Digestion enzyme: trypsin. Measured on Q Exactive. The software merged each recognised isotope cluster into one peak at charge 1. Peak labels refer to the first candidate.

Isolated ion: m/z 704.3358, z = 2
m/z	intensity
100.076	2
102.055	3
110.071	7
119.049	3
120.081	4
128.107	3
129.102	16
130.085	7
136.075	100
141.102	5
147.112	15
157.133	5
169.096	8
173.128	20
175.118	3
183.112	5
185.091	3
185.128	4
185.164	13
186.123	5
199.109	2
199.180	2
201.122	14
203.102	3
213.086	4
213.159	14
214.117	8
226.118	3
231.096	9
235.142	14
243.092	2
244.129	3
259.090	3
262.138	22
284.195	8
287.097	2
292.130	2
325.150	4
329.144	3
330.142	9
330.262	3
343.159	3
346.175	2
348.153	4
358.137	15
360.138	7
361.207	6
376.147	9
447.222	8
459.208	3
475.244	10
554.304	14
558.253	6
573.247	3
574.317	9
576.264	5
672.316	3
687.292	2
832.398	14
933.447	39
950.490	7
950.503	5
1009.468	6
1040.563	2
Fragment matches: 102.055 [immonium E], 129.102 [y1-H2O], 130.085 [y1-NH3], 136.075 [immonium Y], 147.112 [y1], 173.128 [internal VT-CO], 183.112 [internal VT-H2O], 185.091 [a2], 186.123 [internal VN-CO], 201.122 [internal VT], 203.102 [internal TE-CO], 213.086 [b2], 214.117 [internal VN], 231.096 [internal TE], 244.129 [y2-H2O], 259.090 [internal EE], 262.138 [y2], 325.150 [internal EVN-H2O], 329.144 [internal NVD], 343.159 [internal EVN], 348.153 [a3], 358.137 [b3-H2O], 360.138 [internal TEE], 361.207 [y3], 376.147 [b3], 459.208 [internal VTEE], 475.244 [y4], 558.253 [b5-H2O], 574.317 [y5], 576.264 [b5], 687.292 [b6-H2O], 832.398 [y7], 933.447 [y8]
What it could be:
  (-17.03)-QTYVTEEVNVDK: confident
Mods: cyclisation to pyroglutamate on the N-terminus; Elemental formula: C61H94N14O24; Share of listed intensity explained: 69%; Cleavages seen: 9 of 11; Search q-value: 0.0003; Residues the ladder does not order: Q1-T2